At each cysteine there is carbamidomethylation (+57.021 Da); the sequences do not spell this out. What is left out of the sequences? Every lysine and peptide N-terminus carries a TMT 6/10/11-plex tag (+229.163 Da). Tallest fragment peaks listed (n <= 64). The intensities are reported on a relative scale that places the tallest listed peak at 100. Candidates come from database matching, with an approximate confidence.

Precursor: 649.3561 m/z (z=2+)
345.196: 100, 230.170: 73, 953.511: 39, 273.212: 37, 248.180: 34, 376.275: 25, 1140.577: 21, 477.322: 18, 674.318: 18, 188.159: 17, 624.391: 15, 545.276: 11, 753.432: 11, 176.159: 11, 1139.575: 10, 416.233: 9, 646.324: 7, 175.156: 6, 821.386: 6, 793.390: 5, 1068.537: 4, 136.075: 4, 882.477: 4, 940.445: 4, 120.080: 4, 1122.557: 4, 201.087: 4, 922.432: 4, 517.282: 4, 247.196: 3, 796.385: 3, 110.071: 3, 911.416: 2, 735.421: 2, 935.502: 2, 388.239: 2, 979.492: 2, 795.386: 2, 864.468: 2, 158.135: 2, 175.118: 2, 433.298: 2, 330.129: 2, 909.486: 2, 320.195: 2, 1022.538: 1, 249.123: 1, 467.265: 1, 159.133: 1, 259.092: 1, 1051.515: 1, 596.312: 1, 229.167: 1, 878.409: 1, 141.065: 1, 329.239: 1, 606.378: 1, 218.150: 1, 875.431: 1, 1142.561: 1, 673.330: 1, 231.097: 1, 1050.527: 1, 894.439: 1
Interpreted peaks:
- 376.275: y1 +K
- 477.322: y2 +T
- 624.391: y3 +F
- 753.432: y4 +E
- 882.477: y5 +E
- 953.511: y6 +A
- 345.196: b1 +N[+0.9840]
- 416.233: b2 +A
- 545.276: b3 +E
- 674.318: b4 +E
- 821.386: b5 +F
- 922.432: b6 +T
- 606.378: y3-H2O
- 735.421: y4-H2O
- 864.468: y5-H2O
- 935.502: y6-H2O
- 388.239: a2
- 517.282: a3
- 646.324: a4
- 793.390: a5
- 894.439: a6
- 201.087: int(AE)
- 231.097: int(EE-CO)
- 249.123: int(FT)
- 259.092: int(EE)
- 330.129: int(AEE)
- 120.080: F immonium
- 230.170: tag ion
ID: N[+0.9840]AEEFTK (prob. 99%)
Modified residues: deamidation on N1; Theoretical neutral mass: 1296.6967 Da; Precursor error: +0.7 ppm; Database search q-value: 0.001; Precursor neutral mass: 1296.698 Da; Residues whose order the peaks leave open: none

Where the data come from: In terms of species, the sample is from Homo sapiens. Experimental condition: strain: KKU-100; material: biliary tract cancer cells; extract: whole proteome. Proteins were proteolysed with trypsin. Which instrument? Q Exactive.